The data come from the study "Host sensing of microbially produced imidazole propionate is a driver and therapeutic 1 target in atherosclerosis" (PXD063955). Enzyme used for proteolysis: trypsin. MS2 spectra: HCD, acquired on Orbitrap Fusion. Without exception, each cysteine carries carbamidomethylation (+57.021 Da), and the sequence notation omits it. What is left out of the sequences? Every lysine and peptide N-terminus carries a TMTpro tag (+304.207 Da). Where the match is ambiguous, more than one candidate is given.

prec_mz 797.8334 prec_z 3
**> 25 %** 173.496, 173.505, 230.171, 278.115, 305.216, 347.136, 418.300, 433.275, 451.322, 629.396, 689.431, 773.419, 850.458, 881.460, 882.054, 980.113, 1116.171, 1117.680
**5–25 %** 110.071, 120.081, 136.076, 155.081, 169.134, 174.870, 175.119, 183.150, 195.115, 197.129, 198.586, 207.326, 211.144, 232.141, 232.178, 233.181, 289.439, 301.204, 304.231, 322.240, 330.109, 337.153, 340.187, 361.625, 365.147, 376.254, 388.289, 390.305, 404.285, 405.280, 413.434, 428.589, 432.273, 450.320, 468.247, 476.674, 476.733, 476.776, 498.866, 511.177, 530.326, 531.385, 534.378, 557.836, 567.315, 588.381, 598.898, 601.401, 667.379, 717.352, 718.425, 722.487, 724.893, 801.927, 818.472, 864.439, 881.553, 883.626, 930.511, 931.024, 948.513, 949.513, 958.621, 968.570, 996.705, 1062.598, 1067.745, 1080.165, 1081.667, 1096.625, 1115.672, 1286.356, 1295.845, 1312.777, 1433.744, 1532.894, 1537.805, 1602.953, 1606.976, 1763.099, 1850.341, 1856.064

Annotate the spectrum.
y1 +K (451.322), y2 +K (883.626), y3 +L (996.705), y4 +A (1067.745), y4^2 (534.378), y5^2 +E (598.898), y6 +V (1295.845), y10 (1763.099), y10^2 (882.054), y12^2 +PV (980.113), b1 +Q (433.275), b2 +P (530.326), b3 +V (629.396), b6 +PLE (968.570), b7 +Q (1096.625), a1 (405.280), a3 (601.401), int. PLE (340.187), int. PLEQ (468.247), int. PLEQV (567.315), tag ion (305.216)

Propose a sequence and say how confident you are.
QPVPLEQVEALKK (secure)